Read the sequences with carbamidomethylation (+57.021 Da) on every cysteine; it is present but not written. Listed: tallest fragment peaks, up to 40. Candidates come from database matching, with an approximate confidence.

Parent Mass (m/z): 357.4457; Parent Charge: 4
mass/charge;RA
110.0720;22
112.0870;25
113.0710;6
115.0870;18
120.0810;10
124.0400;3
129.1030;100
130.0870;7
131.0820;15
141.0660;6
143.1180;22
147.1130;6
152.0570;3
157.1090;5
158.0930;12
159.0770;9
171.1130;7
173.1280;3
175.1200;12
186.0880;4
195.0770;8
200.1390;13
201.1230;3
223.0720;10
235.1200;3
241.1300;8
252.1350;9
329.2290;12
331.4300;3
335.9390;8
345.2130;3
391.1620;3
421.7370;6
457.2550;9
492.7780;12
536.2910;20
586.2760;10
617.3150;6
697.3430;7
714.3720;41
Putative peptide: NAAVSAAKPCRGPK
Estimated confidence: 0.99
Elemental formula: C59H103N21O18S
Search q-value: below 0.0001
From protein: Cystathionine gamma-synthase (met-7, P38675)
Residues: 180-193
Order not shown by the fragments: N1-A2, A3-V4, C10-P13
Explained peaks: imm. R-NH3 112.0870, y1-H2O+ 129.1030, y1-NH3+ 130.0870, y1+ 147.1130, a2+ 158.0930, b2+ 186.0880, y7++ 421.7370, y8++ 457.2550, y9++ 492.7780, y10++ 536.2910, y5+ 617.3150, y6-NH3+ 697.3430, y6+ 714.3720

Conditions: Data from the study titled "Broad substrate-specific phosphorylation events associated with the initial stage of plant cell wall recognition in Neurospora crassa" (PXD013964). The sample was obtained from Neurospora crassa. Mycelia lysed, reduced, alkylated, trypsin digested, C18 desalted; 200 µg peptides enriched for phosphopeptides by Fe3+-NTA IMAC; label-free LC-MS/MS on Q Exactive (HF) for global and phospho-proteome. Recorded for this sample: strain: FGSC 2489; genotype: wild type; medium: Vogel's salts, pre-grown on 2% sucrose; treatment: D-galacturonic acid + L-rhamnose; dose: 1 mM each; time: 2 minute. Cleavage enzyme: trypsin.